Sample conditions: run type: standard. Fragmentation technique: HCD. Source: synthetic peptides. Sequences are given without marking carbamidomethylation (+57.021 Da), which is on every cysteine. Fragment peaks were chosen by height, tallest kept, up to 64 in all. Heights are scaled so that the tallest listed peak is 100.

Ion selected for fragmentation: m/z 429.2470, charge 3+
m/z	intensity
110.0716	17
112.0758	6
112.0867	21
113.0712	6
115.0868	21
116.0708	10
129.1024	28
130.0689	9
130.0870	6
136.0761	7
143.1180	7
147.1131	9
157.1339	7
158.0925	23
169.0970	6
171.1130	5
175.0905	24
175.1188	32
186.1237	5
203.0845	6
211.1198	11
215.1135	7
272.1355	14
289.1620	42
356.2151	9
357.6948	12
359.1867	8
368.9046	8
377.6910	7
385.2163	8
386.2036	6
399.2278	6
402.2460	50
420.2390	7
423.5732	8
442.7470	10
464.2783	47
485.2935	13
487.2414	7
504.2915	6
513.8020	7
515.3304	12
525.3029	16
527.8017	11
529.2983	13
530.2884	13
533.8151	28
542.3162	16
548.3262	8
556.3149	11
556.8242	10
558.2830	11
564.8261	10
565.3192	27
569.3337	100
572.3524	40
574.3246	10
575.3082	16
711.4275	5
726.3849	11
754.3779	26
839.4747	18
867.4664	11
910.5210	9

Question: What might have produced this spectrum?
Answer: MARAGARGLLGGR (99%)

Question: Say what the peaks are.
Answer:
569.3337 → y12-NH3 2+
402.2460 → y4
464.2783 → y10 2+
289.1620 → y3
572.3524 → y6
175.1188 → y1
533.8151 → y11-NH3 2+
754.3779 → b8-NH3
175.0905 → a2
158.0925 → y1-NH3
112.0867 → immonium R-NH3
272.1355 → y3-NH3
530.2884 → a6
515.3304 → y5
357.6948 → b7 2+
558.2830 → b6
867.4664 → b9-NH3
527.8017 → b11 2+
556.3149 → b12 2+
442.7470 → b9 2+
356.2151 → y7-NH3 2+
910.5210 → y10-NH3
359.1867 → b3
385.2163 → y4-NH3
423.5732 → p-NH3 3+
143.1180 → internal-GL-CO
215.1135 → y2-NH3
487.2414 → b5
377.6910 → b8-NH3 2+
386.2036 → b8 2+
203.0845 → b2
711.4275 → y7-NH3
171.1130 → internal-GL

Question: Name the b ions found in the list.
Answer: b2, b3, b5, b6, b7, b8, b9, b11 and b12.

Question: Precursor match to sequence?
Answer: The m/z should be 429.2472 in theory, so the error is -0.4 ppm.

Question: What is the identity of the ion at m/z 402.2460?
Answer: m/z 402.2460: y4, the last 4 residues (LGGR), charge 1+.